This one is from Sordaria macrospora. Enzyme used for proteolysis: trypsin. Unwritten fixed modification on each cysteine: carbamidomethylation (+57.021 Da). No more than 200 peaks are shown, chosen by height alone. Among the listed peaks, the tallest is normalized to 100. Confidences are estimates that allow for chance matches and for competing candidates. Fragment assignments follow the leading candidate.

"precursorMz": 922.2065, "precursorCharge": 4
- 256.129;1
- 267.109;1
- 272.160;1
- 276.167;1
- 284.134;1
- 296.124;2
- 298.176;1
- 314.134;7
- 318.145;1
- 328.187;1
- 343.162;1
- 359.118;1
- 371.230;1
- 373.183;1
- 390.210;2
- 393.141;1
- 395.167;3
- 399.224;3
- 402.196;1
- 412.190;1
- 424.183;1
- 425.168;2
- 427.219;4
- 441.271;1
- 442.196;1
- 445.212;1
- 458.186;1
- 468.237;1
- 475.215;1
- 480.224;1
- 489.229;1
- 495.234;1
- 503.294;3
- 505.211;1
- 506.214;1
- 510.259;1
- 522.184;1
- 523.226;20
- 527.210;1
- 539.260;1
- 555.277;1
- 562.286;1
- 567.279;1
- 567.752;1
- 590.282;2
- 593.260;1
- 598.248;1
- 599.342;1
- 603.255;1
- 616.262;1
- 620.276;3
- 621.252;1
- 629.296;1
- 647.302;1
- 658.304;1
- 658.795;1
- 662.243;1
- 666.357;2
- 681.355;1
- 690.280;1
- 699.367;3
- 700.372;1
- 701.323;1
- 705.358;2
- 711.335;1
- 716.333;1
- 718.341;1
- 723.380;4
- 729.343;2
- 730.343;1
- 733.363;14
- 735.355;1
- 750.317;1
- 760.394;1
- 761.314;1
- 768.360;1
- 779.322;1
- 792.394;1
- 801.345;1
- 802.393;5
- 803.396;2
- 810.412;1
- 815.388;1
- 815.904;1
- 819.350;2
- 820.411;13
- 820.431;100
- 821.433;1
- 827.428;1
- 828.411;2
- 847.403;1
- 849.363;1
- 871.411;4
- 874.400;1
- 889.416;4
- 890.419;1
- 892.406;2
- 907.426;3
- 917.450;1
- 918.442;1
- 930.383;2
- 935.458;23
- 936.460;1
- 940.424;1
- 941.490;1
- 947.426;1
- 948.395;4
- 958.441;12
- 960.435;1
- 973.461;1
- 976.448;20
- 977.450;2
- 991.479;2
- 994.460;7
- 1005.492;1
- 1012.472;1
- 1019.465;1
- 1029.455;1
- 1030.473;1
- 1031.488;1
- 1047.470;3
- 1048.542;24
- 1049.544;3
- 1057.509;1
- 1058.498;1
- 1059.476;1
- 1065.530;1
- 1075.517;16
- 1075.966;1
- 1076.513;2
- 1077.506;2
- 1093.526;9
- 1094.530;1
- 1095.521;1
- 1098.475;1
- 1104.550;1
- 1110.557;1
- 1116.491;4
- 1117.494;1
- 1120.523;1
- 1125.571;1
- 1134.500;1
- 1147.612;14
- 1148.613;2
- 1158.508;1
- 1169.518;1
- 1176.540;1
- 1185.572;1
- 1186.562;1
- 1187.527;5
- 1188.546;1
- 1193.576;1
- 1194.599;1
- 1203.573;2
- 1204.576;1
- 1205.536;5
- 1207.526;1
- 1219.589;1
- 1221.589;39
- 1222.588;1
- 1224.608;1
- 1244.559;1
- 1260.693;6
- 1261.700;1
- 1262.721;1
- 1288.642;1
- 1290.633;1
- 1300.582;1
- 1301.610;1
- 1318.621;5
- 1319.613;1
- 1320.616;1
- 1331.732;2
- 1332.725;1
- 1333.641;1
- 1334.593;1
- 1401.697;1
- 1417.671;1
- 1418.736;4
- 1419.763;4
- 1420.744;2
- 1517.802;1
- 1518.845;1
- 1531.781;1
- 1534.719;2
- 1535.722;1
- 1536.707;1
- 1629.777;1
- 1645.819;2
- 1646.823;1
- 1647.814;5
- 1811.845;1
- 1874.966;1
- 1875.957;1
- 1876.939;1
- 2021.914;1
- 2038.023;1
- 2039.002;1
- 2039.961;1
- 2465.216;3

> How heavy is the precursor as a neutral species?
The m/z less the proton mass (1.00728), all multiplied by 4, is 3684.797 Da.

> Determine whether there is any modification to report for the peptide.
Yes, the peptide is modified: acetylation on the N-terminus.

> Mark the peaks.
b2 = 267.109 | int. SAL = 272.160 | y2 = 276.167 | int. PTD-H2O = 296.124 | int. PLS = 298.176 | int. PTD = 314.134 | int. PGY = 318.145 | int. VLD = 328.187 | int. GGDE = 359.118 | int. VSAL = 371.230 | y3-NH3 = 373.183 | y3 = 390.210 | int. YGGD = 393.141 | b3 = 395.167 | int. SSVQ = 402.196 | int. PTDI = 427.219 | int. LVLD = 441.271 | int. QPTD = 442.196 | b8-H2O^2 = 445.212 | y8^2 = 468.237 | a4 = 495.234 | y4 = 503.294 | b4-H2O = 505.211 | b4-H2O M+1 = 506.214 | b4 = 523.226 | int. PTDIY = 590.282 | b5-NH3 = 603.255 | b5 = 620.276 | int. PTDIYG = 647.302 | y5 = 666.357 | b6-NH3 = 716.333 | y6 = 723.380 | b6 = 733.363 | y7 = 820.431 | y7 M+1 = 821.433 | b8-H2O = 889.416 | b8-H2O M+1 = 890.419 | b8 = 907.426 | y8-H2O = 917.450 | y8 = 935.458 | y8 M+1 = 936.460 | b9-H2O = 976.448 | b9-H2O M+1 = 977.450 | b9 = 994.460 | y9 = 1048.542 | y9 M+1 = 1049.544 | a10 = 1065.530 | b10-H2O = 1075.517 | b10-H2O M+1 = 1076.513 | b10 = 1093.526 | b10 M+1 = 1094.530 | y10 = 1147.612 | y10 M+1 = 1148.613 | b22-NH3^2 = 1169.518 | b11-H2O = 1203.573 | b11-H2O M+1 = 1204.576 | b11 = 1221.589 | b11 M+1 = 1222.588 | y23-NH3^2 = 1224.608 | y11 = 1260.693 | y11 M+1 = 1261.700 | b12-NH3 = 1301.610 | y12 = 1331.732 | y12 M+1 = 1332.725 | b14 = 1534.719 | b14 M+1 = 1535.722 | b15-H2O = 1629.777 | b19-H2O = 2021.914 | y19 = 2039.002 | y23 = 2465.216

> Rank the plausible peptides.
(ac)-SHQQPLSSSVQPTDIYGGDEVSALVLDPGYINTR [99%]

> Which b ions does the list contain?
b2, b3, b4, b5, b6, b8, b9, b10, b11 and b14.